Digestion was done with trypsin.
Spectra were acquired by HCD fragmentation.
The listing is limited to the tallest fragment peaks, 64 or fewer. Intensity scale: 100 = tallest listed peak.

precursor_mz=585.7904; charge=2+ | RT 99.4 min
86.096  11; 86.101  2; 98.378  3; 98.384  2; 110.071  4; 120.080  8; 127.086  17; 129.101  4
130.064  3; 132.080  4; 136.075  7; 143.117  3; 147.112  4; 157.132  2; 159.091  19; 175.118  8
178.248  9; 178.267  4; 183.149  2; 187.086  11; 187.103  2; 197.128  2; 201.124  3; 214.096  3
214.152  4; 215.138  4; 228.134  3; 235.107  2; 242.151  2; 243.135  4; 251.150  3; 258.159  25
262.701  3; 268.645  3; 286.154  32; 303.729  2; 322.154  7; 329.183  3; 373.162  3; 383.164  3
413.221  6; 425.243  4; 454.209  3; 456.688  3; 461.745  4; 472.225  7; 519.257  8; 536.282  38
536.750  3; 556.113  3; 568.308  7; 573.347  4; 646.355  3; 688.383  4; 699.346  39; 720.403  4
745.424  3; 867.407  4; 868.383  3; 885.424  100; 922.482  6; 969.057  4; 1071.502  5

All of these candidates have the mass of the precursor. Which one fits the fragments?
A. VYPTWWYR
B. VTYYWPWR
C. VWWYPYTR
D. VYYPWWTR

Select C (VWWYPYTR). Number of matched b and y ions: 2 for A, 3 for B, 7 for C and 2 for D.

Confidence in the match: confident, 99%
What each peak is:
immonium Y	136.08
immonium W	159.09
y1	175.12
a2	258.16
y4++	268.65
b2	286.15
internal WW	373.16
y4-NH3	519.26
y4	536.28
y5	699.35
y6-H2O	867.41
y6	885.42
y7	1071.50